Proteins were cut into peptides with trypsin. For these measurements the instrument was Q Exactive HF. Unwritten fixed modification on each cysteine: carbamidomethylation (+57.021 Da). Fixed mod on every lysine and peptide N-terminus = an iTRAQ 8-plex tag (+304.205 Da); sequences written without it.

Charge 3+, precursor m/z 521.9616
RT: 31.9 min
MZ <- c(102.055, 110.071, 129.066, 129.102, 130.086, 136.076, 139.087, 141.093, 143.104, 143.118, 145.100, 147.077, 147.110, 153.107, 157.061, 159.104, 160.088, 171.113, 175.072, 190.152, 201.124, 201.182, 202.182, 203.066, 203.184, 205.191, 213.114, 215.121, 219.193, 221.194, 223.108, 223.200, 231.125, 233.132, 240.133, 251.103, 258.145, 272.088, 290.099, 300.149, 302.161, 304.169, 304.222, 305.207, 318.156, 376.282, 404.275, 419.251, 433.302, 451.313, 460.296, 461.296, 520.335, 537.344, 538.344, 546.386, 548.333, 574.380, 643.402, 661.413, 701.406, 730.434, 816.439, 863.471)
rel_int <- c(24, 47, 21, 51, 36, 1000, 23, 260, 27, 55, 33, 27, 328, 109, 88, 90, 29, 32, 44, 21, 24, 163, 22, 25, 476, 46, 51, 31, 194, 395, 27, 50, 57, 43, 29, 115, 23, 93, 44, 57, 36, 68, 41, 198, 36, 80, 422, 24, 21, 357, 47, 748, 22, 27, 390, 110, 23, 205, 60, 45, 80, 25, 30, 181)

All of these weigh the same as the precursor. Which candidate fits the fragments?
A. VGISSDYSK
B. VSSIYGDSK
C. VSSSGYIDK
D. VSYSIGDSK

A
Matching the b and y ions to the spectrum gives 9 for A, 3 for B, 2 for C and 3 for D.

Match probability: 0.99
Fragment matches:
136.076 → imm. Y
461.296 → b2
404.275 → b1
538.344 → y2
451.313 → y1
574.380 → b3
305.207 → intact tag
863.471 → b6
546.386 → a3
701.406 → y3
376.282 → a1
643.402 → b4-H2O
661.413 → b4
171.113 → internal-GI
816.439 → y4
730.434 → b5-H2O
520.335 → y2-H2O
433.302 → a2